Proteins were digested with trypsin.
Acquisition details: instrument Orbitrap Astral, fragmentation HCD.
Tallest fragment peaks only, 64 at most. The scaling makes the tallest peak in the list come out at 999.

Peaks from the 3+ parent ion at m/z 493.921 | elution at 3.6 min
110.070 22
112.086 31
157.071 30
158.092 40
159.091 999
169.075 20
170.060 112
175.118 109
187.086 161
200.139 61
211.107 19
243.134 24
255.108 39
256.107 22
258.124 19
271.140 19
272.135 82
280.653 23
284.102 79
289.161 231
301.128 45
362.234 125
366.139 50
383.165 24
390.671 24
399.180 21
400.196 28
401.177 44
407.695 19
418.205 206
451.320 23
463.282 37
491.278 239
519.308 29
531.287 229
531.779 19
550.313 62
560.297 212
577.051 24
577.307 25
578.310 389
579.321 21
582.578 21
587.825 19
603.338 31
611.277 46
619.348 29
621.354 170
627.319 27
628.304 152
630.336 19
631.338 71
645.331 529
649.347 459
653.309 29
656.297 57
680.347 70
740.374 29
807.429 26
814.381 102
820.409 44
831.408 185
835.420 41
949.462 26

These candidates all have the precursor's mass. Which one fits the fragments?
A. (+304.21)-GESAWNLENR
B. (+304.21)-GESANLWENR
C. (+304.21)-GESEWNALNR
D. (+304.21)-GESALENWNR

Candidate A, (+304.21)-GESAWNLENR.

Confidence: 99%
Assigned peaks: 159.091: imm W, 645.331: y5, 649.347: b4, 578.310: b3, 491.278: b2, 289.161: y2, 531.287: y4, 560.297: b3-H2O, 418.205: y3, 831.408: y6, 621.354: a4, 628.304: y5-NH3, 362.234: b1, 175.118: y1, 814.381: y6-NH3, 272.135: y2-NH3, 631.338: b4-H2O, 550.313: a3, 301.128: int(WN), 401.177: y3-NH3, 835.420: b5, 158.092: y1-NH3, 463.282: a2, 112.086: imm R-NH3, 740.374: precursor²⁺, 400.196: y3-H2O, 627.319: y5-H2O, 949.462: b6, 807.429: a5, 243.134: int(LE), 258.124: int(AW), 407.695: y6-NH3²⁺